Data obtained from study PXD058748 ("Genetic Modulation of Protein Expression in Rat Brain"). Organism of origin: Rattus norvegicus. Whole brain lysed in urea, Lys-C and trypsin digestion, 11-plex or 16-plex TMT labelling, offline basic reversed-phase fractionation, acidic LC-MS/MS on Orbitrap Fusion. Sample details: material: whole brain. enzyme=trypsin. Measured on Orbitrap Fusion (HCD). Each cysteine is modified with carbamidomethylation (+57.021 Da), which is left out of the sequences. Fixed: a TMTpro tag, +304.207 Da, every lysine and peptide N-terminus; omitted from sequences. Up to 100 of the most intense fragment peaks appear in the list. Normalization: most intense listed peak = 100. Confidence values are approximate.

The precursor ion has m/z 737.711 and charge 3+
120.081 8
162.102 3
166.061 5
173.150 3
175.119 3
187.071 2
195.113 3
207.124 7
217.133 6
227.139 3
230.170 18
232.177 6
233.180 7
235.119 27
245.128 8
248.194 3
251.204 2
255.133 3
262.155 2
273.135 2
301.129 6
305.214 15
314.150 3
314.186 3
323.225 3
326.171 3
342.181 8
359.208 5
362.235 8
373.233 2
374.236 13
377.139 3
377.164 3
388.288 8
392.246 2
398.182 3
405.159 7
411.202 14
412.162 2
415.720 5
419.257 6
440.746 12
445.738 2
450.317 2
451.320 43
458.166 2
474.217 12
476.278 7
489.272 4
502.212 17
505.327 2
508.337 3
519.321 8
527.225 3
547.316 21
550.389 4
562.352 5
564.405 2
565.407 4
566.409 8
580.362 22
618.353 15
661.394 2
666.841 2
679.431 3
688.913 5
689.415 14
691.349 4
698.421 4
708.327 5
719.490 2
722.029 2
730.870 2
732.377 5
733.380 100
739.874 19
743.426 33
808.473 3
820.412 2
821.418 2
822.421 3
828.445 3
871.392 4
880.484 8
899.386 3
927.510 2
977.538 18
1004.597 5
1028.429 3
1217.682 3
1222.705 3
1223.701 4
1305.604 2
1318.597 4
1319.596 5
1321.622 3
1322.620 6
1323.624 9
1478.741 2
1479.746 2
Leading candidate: GGGAADPPFCPHYEK [99%]
Modifications: only the fixed ones | Monoisotopic mass: 2210.1076 Da | Explained intensity: 62% | Taxon: Rattus norvegicus | Neutral mass: 2210.111 Da | Order not fixed by the main ion series: P8-C10
Peak labels: 120.081 is F immonium | 187.071 is int. AD | 195.113 is int. PP | 207.124 is int. PH-CO | 217.133 is int. PF-CO | 235.119 is int. PH | 245.128 is int. PF | 273.135 is int. HY-CO | 301.129 is int. HY | 305.214 is cleaved tag | 342.181 is int. PPF | 362.235 is b1 | 398.182 is int. PHY | 405.159 is int. PFC | 419.257 is b2 | 440.746 is y4++ | 451.320 is y1 | 476.278 is b3 | 489.272 is y5++ | 502.212 is int. PPFC | 519.321 is a4 | 527.225 is int. PHYE | 547.316 is b4 | 562.352 is y2-H2O | 580.362 is y2 | 618.353 is b5 | 691.349 is y8++ | 730.870 is y9-H2O++ | 733.380 is b6 | 739.874 is y9++ | 743.426 is y3 | 880.484 is y4 | 977.538 is y5 | 1478.741 is y9 | 1479.746 is y9 13C